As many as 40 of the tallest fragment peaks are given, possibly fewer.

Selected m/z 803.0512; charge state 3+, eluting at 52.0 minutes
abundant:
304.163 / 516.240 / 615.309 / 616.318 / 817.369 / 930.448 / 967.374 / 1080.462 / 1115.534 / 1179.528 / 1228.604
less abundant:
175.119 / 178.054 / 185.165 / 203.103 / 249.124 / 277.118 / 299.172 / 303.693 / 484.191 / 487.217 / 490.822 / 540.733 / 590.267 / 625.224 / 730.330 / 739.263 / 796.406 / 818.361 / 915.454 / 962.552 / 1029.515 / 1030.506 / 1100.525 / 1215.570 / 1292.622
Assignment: HGDDEANLDLVLGQLSDVPDER
Assignment confidence: almost certain, 99%
Mods: none
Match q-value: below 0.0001
From protein: dITP/XTP pyrophosphatase (RAM_39575, A0A9R0P521)
Location: 96-117
Measured neutral mass: 2406.132 Da
Stretches of unproven order: H1-A6, L8-D9, G13-Q14, P19-D20
Annotation: 817.369 is y7 | 1080.462 is b10 | 967.374 is b9 | 516.240 is y4 | 304.163 is y2 | 1179.528 is b11 | 1115.534 is y10 | 615.309 is y5 | 930.448 is y8 | 1228.604 is y11 | 730.330 is y6 | 540.733 is b10²⁺ | 484.191 is b9²⁺ | 299.172 is int ANL | 175.119 is y1 | 1292.622 is b12 | 590.267 is b11²⁺ | 739.263 is b7 | 625.224 is b6

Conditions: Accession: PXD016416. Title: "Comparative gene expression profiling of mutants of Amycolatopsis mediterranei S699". The sample is from Amycolatopsis mediterranei S699. Experimental condition: material: cells. The peptides come from proteins digested with trypsin. Run on Q Exactive.